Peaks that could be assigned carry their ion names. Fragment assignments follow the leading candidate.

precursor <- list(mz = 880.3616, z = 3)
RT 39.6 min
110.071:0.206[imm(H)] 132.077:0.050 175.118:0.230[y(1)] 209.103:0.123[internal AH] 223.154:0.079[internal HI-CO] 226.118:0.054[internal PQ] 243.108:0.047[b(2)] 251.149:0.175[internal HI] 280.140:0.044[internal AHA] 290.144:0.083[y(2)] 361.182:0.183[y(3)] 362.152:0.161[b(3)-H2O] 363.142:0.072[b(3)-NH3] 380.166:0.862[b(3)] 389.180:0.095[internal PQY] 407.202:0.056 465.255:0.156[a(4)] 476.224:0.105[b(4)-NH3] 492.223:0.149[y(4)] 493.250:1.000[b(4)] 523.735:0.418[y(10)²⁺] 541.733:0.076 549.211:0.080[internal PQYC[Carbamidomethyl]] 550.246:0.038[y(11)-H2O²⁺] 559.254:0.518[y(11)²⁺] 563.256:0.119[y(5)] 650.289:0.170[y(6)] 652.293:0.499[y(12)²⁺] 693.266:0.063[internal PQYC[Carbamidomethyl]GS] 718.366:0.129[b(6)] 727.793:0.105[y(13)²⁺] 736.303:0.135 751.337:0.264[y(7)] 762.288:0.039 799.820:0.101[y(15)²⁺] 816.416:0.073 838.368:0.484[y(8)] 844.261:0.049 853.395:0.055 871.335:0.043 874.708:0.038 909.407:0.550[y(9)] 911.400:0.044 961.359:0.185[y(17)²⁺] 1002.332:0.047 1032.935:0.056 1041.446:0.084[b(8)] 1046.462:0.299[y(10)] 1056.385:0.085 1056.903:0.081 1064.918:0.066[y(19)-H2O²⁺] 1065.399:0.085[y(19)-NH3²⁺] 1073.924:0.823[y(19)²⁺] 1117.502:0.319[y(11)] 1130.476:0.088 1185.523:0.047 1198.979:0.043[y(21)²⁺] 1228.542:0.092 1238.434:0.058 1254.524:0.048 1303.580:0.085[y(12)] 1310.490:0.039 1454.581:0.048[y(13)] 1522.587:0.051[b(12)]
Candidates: {"NQHIPQYC[Carbamidomethyl]GSC[Trioxidation]WAHASTSAMADR": "90%"}
Modifications: carbamidomethylation on C8 and trioxidation on C11 | Chemical formula: C107H159N35O38S3 | Theoretical neutral mass: 2638.0747 Da | Precursor mass error: -4.5 ppm | Explained intensity: 88% | Bond coverage: 18 of 22 | From protein: Cathepsin Z (CTSZ, Q9UBR2) | Species: Homo sapiens | Neutral mass: 2638.063 Da | Order taken from the database: N1-Q2, P5-Q6, Y7-C8, G9-S10

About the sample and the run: Sample from Homo sapiens. Sample conditions: material: colon biopsy tissue; clinical group: severe ulcerative colitis; treatment: none (no infliximab history). enzyme=trypsin. The instrument in this experiment was Orbitrap Exploris 480; ions were fragmented by HCD.